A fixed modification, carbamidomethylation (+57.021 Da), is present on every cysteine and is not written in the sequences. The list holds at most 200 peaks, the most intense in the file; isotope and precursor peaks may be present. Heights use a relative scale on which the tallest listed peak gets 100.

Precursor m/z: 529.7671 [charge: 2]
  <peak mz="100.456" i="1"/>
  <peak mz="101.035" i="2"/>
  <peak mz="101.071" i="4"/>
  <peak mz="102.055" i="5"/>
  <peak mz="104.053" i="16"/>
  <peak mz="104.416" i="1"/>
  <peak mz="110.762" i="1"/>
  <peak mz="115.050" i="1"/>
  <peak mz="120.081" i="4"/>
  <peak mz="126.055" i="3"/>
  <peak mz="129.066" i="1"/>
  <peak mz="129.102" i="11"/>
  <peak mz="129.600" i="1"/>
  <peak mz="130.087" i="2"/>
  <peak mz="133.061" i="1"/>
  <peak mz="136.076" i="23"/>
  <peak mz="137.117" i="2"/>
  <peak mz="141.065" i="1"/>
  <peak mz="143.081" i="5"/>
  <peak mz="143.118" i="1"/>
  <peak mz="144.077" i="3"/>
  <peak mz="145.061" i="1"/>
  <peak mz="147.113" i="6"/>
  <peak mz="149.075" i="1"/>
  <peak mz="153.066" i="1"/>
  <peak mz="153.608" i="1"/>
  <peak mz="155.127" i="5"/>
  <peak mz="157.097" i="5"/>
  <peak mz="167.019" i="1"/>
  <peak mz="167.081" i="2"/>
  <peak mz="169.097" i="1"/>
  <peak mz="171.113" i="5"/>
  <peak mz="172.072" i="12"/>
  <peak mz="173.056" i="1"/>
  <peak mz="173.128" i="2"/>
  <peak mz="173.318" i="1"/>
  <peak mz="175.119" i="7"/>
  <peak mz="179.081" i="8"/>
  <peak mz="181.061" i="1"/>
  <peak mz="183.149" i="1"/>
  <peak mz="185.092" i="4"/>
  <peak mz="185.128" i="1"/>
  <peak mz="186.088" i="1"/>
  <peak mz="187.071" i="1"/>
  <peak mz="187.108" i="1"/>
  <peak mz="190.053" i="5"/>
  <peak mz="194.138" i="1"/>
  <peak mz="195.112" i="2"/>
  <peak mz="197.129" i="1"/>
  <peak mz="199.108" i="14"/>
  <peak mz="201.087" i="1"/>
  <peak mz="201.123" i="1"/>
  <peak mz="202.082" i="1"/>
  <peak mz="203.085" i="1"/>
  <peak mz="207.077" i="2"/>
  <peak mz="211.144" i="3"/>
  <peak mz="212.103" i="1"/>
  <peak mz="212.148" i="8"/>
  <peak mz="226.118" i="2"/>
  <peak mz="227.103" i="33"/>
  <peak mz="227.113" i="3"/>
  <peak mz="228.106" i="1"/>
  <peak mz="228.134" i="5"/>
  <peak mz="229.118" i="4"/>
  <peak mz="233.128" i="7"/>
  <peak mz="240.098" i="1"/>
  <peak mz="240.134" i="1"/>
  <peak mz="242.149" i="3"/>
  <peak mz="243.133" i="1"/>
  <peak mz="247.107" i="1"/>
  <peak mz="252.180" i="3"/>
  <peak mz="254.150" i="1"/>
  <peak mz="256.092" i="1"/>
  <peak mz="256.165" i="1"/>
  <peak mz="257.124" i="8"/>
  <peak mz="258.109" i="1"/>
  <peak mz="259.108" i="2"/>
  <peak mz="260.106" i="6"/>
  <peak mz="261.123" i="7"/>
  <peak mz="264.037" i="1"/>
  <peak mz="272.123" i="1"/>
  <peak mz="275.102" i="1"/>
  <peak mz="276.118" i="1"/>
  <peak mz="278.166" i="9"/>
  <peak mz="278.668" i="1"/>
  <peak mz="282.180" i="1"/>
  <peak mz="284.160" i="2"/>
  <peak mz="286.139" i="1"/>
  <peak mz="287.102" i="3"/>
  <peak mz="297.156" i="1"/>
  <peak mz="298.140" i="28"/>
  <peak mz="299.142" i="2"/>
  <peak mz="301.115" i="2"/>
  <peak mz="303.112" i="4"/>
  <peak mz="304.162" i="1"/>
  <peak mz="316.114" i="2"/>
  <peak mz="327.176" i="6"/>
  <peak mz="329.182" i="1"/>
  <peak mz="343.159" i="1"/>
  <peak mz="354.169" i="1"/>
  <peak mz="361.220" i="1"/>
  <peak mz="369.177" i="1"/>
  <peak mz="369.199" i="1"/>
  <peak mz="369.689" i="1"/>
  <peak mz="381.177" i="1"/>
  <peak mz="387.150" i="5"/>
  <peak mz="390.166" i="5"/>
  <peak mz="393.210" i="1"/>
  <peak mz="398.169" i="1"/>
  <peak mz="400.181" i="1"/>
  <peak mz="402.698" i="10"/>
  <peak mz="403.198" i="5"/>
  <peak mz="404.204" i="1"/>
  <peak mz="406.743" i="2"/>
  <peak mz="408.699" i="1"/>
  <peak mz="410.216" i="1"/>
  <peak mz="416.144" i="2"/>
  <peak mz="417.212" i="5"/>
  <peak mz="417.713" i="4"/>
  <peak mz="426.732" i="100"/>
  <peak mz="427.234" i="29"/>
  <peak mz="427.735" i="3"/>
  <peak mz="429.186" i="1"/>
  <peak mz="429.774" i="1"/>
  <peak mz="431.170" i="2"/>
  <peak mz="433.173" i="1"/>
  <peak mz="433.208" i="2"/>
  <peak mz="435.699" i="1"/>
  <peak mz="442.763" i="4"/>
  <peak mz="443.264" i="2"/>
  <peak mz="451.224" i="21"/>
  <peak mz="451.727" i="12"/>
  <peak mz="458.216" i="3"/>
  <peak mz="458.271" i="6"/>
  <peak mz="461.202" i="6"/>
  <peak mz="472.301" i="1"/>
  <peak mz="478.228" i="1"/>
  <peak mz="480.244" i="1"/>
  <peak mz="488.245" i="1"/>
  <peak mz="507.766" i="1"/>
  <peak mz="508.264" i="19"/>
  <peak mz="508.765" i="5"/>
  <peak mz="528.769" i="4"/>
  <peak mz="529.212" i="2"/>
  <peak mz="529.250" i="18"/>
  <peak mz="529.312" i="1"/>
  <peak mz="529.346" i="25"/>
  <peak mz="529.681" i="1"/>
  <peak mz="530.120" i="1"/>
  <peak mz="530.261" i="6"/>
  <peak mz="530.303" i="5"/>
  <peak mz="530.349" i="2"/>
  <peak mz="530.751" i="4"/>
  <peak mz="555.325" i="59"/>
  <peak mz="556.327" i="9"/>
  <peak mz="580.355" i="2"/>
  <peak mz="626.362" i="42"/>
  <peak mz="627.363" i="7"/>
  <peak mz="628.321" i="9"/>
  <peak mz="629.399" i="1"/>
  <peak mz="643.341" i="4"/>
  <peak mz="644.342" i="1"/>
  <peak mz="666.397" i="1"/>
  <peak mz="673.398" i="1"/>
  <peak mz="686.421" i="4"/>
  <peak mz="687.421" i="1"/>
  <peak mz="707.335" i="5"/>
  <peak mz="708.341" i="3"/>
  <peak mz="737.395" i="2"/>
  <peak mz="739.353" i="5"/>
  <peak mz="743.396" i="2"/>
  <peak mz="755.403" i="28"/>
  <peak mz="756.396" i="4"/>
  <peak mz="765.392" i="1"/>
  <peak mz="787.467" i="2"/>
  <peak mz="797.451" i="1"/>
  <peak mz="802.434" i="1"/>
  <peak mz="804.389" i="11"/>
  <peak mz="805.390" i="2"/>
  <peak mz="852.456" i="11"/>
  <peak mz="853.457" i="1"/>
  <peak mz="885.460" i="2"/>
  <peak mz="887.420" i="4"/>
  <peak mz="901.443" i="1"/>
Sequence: [Carbamyl]-YPEAPPSVR 0.99
PTMs: carbamylation on the N-terminus
Elemental formula: C47H71N13O15
Calculated mass: 1057.5193 Da
Mass error: +0.4 ppm
Matched intensity: 48%
Cleavages seen: 7 of 8
Fragment matches: 102.055 [E immonium]; 136.076 [Y immonium]; 157.097 [int PS-CO]; 167.081 [int PS-H2O]; 169.097 [int AP]; 175.119 [y1]; 179.081 [a1]; 185.092 [int PS]; 187.108 [int SV]; 195.112 [int PP]; 199.108 [int PE-CO]; 201.087 [int EA]; 207.077 [b1]; 227.103 [int PE]; 228.106 [int PE 13C]; 278.166 [y5^2]; 278.668 [y5^2 13C]; 284.160 [int PSV]; 298.140 [int PEA]; 299.142 [int PEA 13C]; 361.220 [y3]; 369.199 [y7-H2O^2]; 369.689 [y7-NH3^2]; 426.732 [y8^2]; 427.234 [y8^2 13C]; 427.735 [y8^2 13C2]; 433.173 [b3]; 458.271 [y4]; 555.325 [y5]; 556.327 [y5 13C]; 626.362 [y6]; 627.363 [y6 13C]; 737.395 [y7-H2O]; 755.403 [y7]; 852.456 [y8]; 853.457 [y8 13C]

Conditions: The material is from Homo sapiens. Sample conditions: material: cells; strain: 143B.TK- and its rho0 derivative (mixed); method: SILAC labelling, Q Exactive; silac mix: rho0 cells versus parental 143B.TK- cells. The protein sample was treated with trypsin for digestion. Fragmentation: HCD.